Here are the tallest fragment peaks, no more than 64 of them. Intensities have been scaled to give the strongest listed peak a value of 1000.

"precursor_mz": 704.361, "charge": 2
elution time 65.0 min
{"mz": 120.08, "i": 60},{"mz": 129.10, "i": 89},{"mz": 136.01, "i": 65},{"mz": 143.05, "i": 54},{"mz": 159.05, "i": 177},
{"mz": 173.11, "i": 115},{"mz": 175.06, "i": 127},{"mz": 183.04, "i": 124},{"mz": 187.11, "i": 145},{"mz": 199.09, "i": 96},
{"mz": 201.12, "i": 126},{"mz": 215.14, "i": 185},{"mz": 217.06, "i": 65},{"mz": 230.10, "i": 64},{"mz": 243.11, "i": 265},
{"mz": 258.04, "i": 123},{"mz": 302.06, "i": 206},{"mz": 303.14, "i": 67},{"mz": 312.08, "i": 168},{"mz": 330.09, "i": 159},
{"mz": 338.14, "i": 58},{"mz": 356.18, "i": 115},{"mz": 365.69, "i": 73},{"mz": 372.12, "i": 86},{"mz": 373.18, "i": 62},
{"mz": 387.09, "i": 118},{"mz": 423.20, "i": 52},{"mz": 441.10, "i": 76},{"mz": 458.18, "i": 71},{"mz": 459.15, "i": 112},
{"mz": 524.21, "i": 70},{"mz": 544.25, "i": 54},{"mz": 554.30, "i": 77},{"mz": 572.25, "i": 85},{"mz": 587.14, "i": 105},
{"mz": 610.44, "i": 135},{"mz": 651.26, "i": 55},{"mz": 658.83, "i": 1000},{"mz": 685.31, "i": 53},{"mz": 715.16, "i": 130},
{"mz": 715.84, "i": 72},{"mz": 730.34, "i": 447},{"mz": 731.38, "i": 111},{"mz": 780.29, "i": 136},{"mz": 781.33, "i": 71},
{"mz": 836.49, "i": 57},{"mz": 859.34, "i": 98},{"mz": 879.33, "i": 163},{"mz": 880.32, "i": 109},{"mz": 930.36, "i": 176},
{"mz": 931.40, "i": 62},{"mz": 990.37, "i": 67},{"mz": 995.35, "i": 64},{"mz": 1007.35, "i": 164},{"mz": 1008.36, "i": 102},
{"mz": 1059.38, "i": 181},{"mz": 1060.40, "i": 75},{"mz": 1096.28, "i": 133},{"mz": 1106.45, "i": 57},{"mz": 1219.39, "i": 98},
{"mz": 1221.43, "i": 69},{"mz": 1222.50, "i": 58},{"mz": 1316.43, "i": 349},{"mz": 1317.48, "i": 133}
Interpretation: SVDVQVEEVFTR (confidence 0.99)
Modifications: none; Molecular formula: C61H98N16O22; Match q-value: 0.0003; Source protein: Dolichyl-diphosphooligosaccharide--protein glycosyltransferase subunit 1 (A0A913YBF1); Location: 124-135; Residues the ladder does not order: S1-V2, E8-V9, F10-T11
Peak assignments:
y1+	175.06
y3+	423.20
y5+	651.26
y6+	780.29
y7+	879.33
y8+	1007.35
y9+	1106.45
y10+	1221.43
b2+	187.11
b3+	302.06
y2-H2O+	258.04
y8-NH3+	990.37
a2+	159.05
immonium F	120.08
y6+ iso1	781.33
y7+ iso1	880.32
y8+ iso1	1008.36
y10+ iso1	1222.50

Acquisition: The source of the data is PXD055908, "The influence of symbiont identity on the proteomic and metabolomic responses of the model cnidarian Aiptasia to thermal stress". Material from Exaiptasia diaphana was analysed. Experimental condition: material: host tissue fraction (symbionts removed). The peptides result from digestion with trypsin. MS2 spectra: HCD, acquired on Orbitrap Fusion Lumos. Fragments were measured at unit resolution, so match them within 0.5 m/z.